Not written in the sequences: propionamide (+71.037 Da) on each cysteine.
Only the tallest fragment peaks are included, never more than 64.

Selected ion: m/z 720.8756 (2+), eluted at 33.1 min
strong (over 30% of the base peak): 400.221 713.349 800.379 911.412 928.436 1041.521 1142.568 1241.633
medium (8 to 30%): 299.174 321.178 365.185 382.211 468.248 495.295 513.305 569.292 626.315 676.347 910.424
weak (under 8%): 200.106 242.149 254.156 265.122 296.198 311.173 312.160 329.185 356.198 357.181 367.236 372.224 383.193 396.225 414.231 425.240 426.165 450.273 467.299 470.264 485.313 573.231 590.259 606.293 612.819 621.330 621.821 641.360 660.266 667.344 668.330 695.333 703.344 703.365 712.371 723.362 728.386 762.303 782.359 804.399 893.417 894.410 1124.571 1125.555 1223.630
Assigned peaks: b2 at 200.106 | internal IQ at 242.149 | b3 at 299.174 | internal QVT-H2O at 311.173 | y3 at 321.178 | internal QVT at 329.185 | y7 2+ at 357.181 | a4 at 372.224 | b4-H2O at 382.211 | b4-NH3 at 383.193 | b4 at 400.221 | y4 at 468.248 | a5 at 485.313 | b5-H2O at 495.295 | b5 at 513.305 | y5 at 569.292 | y12-NH3 2+ at 612.819 | y12 2+ at 621.330 | y6 at 626.315 | b6 at 641.360 | y13-H2O 2+ at 676.347 | y7-H2O at 695.333 | y7 at 713.349 | b7 at 728.386 | y8-H2O at 782.359 | y8 at 800.379 | y9-H2O at 910.424 | y9-NH3 at 911.412 | y9 at 928.436 | y10 at 1041.521 | y11-H2O at 1124.571 | y11-NH3 at 1125.555 | y11 at 1142.568 | y12-H2O at 1223.630 | y12 at 1241.633
Peptide: AQVTIQSSGTFSSK
Posterior probability: 99%
Modified residues: none
Formula: C61H101N17O23
Monoisotopic mass: 1439.7256 Da
Share of listed intensity explained: 87%
Cleavages seen: 10 of 13
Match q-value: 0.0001
Protein: Alpha-2-macroglobulin (A2M, P01023)
Residues: 1276-1289
Precursor neutral mass: 1439.737 Da

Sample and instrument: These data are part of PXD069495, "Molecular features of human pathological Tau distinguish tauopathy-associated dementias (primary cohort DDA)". This one is from Homo sapiens. Sample conditions: material: cerebral cortex; clinical group: Alzheimer disease; extract: sarkosyl-insoluble fraction. Proteins were subjected to digestion with trypsin. The peptides were measured on timsTOF Pro.